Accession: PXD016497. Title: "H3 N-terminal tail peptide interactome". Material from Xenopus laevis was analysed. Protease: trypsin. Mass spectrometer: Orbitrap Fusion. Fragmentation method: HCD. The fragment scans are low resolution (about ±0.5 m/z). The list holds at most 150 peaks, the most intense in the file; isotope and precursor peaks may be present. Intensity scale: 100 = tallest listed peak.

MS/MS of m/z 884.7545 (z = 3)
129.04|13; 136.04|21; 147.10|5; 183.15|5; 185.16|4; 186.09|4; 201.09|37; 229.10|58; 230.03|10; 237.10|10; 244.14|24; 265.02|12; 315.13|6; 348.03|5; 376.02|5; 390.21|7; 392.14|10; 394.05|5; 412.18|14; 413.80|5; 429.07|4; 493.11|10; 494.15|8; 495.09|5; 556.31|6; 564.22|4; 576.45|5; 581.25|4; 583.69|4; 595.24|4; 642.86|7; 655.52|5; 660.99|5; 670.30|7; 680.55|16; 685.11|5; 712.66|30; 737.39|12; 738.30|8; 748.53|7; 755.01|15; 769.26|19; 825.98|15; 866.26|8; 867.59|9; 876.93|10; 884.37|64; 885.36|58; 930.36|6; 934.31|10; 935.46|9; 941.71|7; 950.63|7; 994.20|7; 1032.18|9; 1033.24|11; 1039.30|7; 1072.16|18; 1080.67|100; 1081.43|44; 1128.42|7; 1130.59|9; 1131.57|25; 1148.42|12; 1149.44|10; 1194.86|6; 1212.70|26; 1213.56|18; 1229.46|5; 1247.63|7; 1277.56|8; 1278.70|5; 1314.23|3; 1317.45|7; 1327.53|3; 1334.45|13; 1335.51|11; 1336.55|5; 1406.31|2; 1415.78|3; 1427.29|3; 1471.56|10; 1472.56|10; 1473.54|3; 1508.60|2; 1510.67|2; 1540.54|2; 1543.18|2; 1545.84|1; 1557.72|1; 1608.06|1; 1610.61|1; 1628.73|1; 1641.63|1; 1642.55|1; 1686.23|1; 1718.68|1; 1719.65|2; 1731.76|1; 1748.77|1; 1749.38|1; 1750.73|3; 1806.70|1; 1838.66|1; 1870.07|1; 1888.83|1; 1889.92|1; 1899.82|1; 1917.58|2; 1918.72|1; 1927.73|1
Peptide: VEYTPYEEGIHSVDVTYNGSPAPK
Confidence: 99%
Chemical formula: C119H174N28O41; Calculated monoisotopic mass: 2651.2391 Da; Precursor error: +1.0 ppm; Share of listed intensity explained: 43%; Cleavages seen: 17 of 23; Measured neutral mass: 2651.242 Da; Residues whose order the peaks leave open: V1-E2, E7-I10, T16-Y17, G19-S20
Ion assignments:
mz,ion
147.10,y1
244.14,y2
315.13,y3
412.18,y4
556.31,y6
670.30,y7
934.31,y9
1033.24,y10
1148.42,y11
1247.63,y12
1334.45,y13
1471.56,y14
1899.82,y18
950.63,y18^2
1032.18,y19^2
1080.67,y20^2
1212.70,y22^2
229.10,b2
392.14,b3
493.11,b4
1718.68,b15
129.04,y1-H2O
1229.46,y12-H2O
876.93,y17-H2O^2
201.09,a2
1130.59,y11-H2O or y21^2
136.04,immonium Y
1149.44,y11 isotope
1335.51,y13 isotope
1472.56,y14 isotope